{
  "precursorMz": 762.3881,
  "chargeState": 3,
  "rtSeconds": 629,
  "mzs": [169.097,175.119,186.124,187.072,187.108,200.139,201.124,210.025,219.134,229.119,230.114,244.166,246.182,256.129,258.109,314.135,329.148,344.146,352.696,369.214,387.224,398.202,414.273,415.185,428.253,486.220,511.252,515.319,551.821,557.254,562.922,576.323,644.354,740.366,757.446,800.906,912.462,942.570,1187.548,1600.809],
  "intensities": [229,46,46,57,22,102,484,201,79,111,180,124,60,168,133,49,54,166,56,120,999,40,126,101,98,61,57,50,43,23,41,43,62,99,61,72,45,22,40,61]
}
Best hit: DIDAAAKPTDTEDGKLETPAVK
P(correct): 0.99
PTMs: none | Elemental formula: C97H161N25O38 | Monoisotopic mass: 2284.1434 Da | Backbone bonds with an ion: 12 of 21 | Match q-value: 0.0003 | Observed mass: 2284.142 Da | Order taken from the database: D1-I2, P8-D13, G14-K15, P19-A20, V21-K22
Assignments: 201.124 = a2, 229.119 = b2, 246.182 = y2, 258.109 = internal-DAA, 314.135 = internal-PTD, 329.148 = internal-DAAA, 344.146 = b3, 369.214 = internal-TPAV, 414.273 = y4, 415.185 = b4, 428.253 = internal-GKLE, 486.220 = b5, 515.319 = y5, 557.254 = b6, 644.354 = y6, 757.446 = y7, 800.906 = y15(2+), 942.570 = y9, 1600.809 = y15

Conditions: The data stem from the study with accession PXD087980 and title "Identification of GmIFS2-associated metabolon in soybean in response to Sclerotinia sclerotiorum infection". Material from Glycine max was analysed. Conditions of this sample: strain: Williams 82; material: stem; genotype: GmIFS2-YFP transgenic; treatment: Sclerotinia sclerotiorum infection; extract: anti-GFP co-immunoprecipitation. Digestion protease: trypsin. Instrument | Q Exactive.